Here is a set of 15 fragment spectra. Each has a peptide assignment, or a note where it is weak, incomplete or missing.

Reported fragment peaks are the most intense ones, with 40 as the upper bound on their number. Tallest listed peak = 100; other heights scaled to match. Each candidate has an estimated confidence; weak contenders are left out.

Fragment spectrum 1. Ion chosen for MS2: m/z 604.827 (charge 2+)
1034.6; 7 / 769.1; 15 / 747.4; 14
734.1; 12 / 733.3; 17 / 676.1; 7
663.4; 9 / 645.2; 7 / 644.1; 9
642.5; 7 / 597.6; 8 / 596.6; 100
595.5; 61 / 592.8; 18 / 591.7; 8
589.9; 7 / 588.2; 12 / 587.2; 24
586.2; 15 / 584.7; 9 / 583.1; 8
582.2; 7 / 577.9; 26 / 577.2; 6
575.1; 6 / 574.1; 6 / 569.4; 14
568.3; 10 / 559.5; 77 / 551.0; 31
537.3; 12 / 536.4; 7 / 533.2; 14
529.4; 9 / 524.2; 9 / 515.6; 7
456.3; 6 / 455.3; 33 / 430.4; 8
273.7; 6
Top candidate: none found
Neutral mass: 1207.639 Da

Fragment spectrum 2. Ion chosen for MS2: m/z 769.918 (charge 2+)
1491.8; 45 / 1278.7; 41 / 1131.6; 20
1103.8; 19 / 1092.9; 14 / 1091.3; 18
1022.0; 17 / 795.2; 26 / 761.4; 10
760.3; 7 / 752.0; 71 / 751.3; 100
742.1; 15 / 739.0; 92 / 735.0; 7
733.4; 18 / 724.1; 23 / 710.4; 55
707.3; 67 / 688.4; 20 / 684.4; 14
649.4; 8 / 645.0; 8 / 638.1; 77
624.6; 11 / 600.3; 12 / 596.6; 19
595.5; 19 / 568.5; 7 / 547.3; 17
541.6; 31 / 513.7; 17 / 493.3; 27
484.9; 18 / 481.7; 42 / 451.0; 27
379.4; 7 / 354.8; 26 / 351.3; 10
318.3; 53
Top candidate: none found
Neutral mass: 1537.821 Da

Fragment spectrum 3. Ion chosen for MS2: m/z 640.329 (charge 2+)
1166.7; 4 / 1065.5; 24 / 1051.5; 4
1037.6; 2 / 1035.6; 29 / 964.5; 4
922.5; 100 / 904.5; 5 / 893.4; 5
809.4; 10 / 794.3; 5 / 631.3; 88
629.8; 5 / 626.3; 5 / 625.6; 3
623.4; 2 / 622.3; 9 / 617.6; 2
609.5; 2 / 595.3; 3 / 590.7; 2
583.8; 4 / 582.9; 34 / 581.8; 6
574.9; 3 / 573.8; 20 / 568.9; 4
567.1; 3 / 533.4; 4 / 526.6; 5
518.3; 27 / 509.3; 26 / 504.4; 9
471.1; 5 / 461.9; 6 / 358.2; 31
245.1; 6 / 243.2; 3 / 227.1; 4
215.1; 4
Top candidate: no reliable match
Neutral mass: 1278.643 Da

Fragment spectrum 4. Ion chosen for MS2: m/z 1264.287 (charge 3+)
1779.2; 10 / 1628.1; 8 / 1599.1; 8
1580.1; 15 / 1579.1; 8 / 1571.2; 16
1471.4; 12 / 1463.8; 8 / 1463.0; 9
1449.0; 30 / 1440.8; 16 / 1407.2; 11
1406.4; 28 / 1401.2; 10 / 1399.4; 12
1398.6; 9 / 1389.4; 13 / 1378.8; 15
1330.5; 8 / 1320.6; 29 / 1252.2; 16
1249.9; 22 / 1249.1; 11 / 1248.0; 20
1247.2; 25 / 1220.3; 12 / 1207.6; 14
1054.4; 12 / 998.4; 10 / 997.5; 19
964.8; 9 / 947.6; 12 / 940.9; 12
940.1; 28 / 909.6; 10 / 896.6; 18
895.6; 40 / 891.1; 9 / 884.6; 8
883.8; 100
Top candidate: not identified
Neutral mass: 3789.839 Da

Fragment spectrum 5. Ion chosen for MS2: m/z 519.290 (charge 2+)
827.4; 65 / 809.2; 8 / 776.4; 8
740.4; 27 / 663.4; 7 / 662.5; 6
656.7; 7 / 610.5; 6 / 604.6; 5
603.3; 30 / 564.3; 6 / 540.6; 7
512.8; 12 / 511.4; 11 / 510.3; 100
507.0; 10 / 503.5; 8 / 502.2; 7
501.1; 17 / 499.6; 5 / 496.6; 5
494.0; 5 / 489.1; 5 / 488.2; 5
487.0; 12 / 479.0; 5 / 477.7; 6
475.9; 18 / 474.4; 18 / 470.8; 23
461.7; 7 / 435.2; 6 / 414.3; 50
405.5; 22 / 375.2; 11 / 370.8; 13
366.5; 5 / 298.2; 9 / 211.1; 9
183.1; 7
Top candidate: PQPPK(ox)VP(ox)SR
Probability correct: 0.95
Neutral mass: 1036.565 Da
Explained peaks:
375.2	y3
474.4	y4
470.8	y8++
564.3	b5
663.4	b6
776.4	b7
510.3	prec-H2O++

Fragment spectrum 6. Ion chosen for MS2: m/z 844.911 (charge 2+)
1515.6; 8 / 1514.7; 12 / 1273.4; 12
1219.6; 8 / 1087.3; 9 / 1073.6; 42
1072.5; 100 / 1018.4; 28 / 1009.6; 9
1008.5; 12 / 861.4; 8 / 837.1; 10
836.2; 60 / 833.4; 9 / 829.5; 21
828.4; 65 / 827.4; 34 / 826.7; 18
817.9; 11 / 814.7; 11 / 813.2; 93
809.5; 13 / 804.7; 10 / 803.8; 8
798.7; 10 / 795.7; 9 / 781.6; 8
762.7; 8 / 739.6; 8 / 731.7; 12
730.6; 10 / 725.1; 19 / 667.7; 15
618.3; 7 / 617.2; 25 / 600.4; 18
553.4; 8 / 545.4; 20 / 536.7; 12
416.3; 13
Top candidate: LLENM(ox)PM(ox)PWEQIR
Probability correct: 0.75
Other possibilities: LLENM(ox)P(ox)MPWEQIR 0.25
Neutral mass: 1687.807 Da
Explained peaks for the first candidate:
416.3	y3
545.4	y4
828.4	y6
1072.5	y8
536.7	y8++
1219.6	y9
667.7	y10++
617.2	b5
861.4	b7
1273.4	b10
1514.7	b12
600.4	b5-NH3
833.4	a7
731.7	y11++ or y5
836.2	prec-H2O++
618.3	b5 13C
829.5	y6 13C
1073.6	y8 13C
1515.6	b12 13C

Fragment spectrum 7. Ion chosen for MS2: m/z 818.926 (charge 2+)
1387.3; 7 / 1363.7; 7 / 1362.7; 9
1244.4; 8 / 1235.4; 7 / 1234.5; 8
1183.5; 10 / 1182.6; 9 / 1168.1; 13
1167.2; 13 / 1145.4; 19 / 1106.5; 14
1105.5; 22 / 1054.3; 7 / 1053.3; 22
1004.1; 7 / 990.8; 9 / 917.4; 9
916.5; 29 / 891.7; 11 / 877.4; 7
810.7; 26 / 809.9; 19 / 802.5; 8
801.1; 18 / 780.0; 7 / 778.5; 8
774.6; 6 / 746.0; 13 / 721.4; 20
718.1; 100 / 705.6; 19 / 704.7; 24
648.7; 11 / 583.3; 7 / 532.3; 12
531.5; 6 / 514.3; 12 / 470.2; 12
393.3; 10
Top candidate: no reliable match
Neutral mass: 1635.837 Da

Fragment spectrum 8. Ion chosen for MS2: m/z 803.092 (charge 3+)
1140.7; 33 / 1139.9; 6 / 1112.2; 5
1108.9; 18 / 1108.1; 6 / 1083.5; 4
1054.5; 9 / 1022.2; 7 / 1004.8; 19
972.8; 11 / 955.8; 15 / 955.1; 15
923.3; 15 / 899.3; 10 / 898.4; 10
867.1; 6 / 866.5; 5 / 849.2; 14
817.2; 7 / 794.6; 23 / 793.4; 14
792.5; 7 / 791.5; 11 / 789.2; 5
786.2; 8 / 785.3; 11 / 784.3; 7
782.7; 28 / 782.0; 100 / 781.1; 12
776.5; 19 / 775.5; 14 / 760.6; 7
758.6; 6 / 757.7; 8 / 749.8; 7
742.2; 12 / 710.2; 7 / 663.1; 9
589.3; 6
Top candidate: unknown
Neutral mass: 2406.254 Da

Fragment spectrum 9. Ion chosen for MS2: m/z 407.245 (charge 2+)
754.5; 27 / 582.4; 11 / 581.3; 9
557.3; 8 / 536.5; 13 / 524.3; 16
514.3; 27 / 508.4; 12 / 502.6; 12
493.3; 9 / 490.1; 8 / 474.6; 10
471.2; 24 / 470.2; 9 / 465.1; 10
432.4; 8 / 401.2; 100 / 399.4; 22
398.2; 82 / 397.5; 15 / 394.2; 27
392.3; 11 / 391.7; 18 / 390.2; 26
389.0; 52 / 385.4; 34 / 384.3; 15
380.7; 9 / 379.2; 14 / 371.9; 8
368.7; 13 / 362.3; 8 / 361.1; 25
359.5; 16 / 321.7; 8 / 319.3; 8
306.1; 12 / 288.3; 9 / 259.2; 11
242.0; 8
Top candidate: EGLLP(ox)LR
Probability correct: 0.95
Neutral mass: 812.475 Da
Explained peaks:
288.3	y2
401.2	y3
514.3	y4
384.3	y3-NH3
398.2	prec-H2O++

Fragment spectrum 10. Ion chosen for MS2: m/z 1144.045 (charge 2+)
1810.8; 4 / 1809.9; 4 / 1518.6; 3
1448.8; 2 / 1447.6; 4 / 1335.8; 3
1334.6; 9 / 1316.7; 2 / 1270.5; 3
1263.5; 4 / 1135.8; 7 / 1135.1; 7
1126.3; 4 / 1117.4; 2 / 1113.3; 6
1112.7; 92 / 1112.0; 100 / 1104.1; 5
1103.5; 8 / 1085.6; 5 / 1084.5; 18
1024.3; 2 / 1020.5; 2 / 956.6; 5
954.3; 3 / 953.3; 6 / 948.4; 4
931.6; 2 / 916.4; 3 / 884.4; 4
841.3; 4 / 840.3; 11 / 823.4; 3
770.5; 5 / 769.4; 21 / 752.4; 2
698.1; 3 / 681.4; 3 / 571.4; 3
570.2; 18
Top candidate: (-nh3)-QC(cam)ANLQAAIADAEQRGEM(ox)ALK
Probability correct: 0.99
Neutral mass: 2286.075 Da
Explained peaks:
948.4	y8
1263.5	y11
1334.6	y12
1447.6	y13
1518.6	y14
570.2	b5
698.1	b6
769.4	b7
840.3	b8
953.3	b9
1024.3	b10
1809.9	b17
1316.7	y12-H2O
681.4	b6-NH3
752.4	b7-NH3
823.4	b8-NH3
1135.1	prec-H2O++
571.4	b5 13C
770.5	b7 13C
841.3	b8 13C
954.3	b9 13C
1335.8	y12 13C
1810.8	b17 13C

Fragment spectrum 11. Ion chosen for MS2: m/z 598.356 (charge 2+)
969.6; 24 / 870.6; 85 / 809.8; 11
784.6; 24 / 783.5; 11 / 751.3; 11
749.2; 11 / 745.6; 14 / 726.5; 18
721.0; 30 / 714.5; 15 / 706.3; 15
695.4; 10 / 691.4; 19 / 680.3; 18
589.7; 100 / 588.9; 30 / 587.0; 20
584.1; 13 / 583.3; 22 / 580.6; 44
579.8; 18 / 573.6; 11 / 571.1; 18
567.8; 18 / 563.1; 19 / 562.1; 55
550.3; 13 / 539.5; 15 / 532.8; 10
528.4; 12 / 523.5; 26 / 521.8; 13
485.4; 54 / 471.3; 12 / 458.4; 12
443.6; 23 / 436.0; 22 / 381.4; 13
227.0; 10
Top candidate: no peptide assigned
Neutral mass: 1194.697 Da

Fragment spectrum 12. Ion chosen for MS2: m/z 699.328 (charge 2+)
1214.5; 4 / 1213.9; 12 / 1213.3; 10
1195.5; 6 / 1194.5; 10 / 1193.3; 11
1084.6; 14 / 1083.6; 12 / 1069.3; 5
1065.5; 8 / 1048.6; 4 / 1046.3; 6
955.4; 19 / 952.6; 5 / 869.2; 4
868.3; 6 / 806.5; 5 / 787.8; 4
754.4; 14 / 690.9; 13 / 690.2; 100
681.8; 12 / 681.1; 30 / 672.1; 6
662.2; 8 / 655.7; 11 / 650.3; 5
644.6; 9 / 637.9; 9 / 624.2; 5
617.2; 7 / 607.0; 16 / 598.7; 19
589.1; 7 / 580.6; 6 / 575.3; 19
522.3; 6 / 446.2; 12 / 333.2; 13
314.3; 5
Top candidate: not identified
Neutral mass: 1396.641 Da

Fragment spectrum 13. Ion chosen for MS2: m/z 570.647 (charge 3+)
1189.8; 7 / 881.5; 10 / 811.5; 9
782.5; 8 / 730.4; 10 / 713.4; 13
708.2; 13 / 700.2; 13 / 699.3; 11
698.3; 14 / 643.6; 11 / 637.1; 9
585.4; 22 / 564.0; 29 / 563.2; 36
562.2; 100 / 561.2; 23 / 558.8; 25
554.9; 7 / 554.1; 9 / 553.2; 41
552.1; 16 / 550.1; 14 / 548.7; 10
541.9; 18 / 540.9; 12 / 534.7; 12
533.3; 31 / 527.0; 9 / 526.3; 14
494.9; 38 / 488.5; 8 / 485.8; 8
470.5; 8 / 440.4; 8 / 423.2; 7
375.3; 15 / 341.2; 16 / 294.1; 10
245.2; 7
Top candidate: T(ph)IQDK(ox)GIVVGIKVDK at M+1
Probability correct: 0.95
Neutral mass: 1708.919 Da (M+1 peak)
Explained peaks:
485.8	y9++
708.2	y13++
423.2	b3
585.4	y5-NH3
562.2	b11-H3PO4++

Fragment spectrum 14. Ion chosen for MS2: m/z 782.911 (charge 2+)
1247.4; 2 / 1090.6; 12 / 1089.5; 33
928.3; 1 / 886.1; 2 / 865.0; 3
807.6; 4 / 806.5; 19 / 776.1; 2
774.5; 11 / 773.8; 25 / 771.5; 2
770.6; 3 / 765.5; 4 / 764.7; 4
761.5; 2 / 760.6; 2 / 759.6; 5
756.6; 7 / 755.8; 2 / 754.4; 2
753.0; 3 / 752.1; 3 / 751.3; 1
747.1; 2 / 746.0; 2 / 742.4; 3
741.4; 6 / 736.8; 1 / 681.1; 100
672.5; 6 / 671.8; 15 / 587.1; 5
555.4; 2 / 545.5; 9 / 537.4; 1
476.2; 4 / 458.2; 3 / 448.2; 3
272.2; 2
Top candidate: unknown
Neutral mass: 1563.807 Da

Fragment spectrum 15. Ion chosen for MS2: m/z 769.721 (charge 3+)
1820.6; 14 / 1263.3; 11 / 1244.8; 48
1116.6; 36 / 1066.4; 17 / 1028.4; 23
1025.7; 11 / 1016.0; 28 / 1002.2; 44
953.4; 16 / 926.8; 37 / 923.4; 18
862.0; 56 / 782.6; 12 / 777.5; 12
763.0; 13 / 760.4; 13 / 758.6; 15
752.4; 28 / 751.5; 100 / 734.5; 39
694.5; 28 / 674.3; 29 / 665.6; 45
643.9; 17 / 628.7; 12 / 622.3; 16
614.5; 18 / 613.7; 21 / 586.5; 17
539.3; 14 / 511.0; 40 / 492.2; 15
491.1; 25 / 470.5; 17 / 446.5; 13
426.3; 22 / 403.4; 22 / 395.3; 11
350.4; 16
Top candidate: none found
Neutral mass: 2306.141 Da

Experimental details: The biological source of the sample is Homo sapiens. Isolated adhesion complexes digested to peptides; nanoACQUITY UPLC with 0.1% formic acid/acetonitrile gradient, LTQ-Orbitrap XL, Orbitrap MS at 30,000 resolution, top-12 ion trap MS/MS, dynamic exclusion. The fragment scans are low resolution (about ±0.5 m/z).